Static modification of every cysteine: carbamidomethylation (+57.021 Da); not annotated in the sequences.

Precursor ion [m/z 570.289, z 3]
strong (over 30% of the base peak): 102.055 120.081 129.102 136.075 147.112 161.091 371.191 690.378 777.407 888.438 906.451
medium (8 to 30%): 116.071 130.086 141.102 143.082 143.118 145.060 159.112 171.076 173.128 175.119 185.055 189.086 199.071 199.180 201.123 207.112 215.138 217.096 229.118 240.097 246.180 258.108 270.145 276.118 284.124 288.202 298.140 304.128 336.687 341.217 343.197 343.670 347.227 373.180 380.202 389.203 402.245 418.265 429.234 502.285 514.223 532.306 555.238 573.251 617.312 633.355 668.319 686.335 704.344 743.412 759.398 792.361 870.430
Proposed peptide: TSSLIDSVESGTNATVK
How sure: almost certain
Close rivals: none close
Calculated monoisotopic mass: 1707.8527 Da; Explained intensity: 65%; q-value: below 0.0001; Observed mass: 1707.845 Da
Peak labels:
147.112  y(1)
246.180  y(2)
347.227  y(3)
418.265  y(4)
532.306  y(5)
633.355  y(6)
690.378  y(7)
777.407  y(8)
906.451  y(9)
189.086  b(2)
276.118  b(3)
389.203  b(4)
502.285  b(5)
617.312  b(6)
704.344  b(7)
129.102  y(1)-H2O
130.086  y(1)-NH3
201.123  y(4)-NH3++
336.687  y(7)-H2O++
759.398  y(8)-H2O
380.202  y(8)-H2O++
888.438  y(9)-H2O
171.076  b(2)-H2O
258.108  b(3)-H2O
371.191  b(4)-H2O
686.335  b(7)-H2O
161.091  a(2)
145.060  internal SG
229.118  internal ID
429.234  internal SLID
102.055  imm. E

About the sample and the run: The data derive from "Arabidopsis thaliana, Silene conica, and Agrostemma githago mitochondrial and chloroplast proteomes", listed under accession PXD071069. Recorded for this sample: organism: Arabidopsis thaliana; strain: Col-0; material: purified chloroplasts from rosette leaves; time: about 9 weeks after sowing; medium: potting mix, short day (10 h light); extract: PreOmics iST lysis, S-trap tryptic digest. The peptides come from proteins digested with trypsin. How were the spectra acquired? On Q Exactive HF, using HCD.